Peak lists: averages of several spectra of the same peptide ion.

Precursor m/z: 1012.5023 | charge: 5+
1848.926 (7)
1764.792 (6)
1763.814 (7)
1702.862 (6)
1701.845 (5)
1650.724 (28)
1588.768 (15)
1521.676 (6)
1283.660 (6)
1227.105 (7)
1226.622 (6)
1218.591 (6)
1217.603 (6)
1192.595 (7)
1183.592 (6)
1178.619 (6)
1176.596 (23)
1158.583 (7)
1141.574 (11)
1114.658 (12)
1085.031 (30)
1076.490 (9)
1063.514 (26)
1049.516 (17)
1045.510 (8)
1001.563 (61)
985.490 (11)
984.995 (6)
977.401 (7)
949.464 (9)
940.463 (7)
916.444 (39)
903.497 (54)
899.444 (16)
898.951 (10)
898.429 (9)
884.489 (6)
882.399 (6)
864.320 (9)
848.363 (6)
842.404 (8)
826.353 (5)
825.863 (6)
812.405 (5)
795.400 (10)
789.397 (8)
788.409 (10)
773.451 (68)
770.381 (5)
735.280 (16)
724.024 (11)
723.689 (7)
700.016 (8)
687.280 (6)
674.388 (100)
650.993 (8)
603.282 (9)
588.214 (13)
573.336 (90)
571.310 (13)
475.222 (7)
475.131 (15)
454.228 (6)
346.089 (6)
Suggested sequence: LSAC(cam)HNVLFTGHQAFLTAEALTSISQTTLQN(deam)LSNLEKGETC(cam)PNELV 40%; else LSAC(cam)HNVLFTGHQAFLTAEALTSISQTTLQNLSN(deam)LEKGETC(cam)PNELV 15%; else none of these 45%
Fragment assignments under the best match: 571.31 = y5 | 1702.86 = y15 | 842.40 = b15++ | 898.95 = b16++ | 949.46 = b17++ | 985.00 = b18++ | 1049.52 = b19++ | 700.02 = b19+++ | 1085.03 = b20++ | 723.69 = b20+++ | 1141.57 = b21++ | 940.46 = b17-H2O++ | 1226.62 = b23-H2O++ | 1227.11 = b23-NH3++ | 1283.66 = b24-NH3++ | 724.02 = b20+++ M+1 | 899.44 = b16++ M+1 | 985.49 = b18++ M+1

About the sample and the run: Source species: Escherichia coli. Peptides were fragmented with HCD.